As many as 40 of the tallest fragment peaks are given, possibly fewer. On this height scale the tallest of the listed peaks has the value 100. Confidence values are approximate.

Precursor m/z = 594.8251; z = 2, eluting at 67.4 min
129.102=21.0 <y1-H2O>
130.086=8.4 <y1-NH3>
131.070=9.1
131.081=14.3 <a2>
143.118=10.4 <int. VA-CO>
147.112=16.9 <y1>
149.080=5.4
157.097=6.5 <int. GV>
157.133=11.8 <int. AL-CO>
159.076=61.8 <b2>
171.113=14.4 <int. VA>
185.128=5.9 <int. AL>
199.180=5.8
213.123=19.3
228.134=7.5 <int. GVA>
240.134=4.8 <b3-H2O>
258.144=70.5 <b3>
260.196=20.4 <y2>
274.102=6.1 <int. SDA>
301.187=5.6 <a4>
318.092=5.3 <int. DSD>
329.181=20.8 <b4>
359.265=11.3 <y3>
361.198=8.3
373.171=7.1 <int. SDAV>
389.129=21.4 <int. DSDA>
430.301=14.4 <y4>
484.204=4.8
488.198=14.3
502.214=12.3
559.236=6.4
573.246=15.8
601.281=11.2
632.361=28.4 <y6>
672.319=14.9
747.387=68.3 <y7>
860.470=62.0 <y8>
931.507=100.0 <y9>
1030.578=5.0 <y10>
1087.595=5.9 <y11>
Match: TGVALDSDAVLK
Conf.: 0.99
Lower-ranked matches: none close
Modified residues: none
Monoisotopic mass: 1187.6398 Da
Precursor error: -3.5 ppm
Explained intensity: 83%
Cleavages seen: 10 of 11
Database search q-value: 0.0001
Residues the ladder does not order: S7-D8

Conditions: Sample from Marchantia polymorpha. Digest: trypsin. Fragmentation: HCD; instrument: Orbitrap Exploris 480.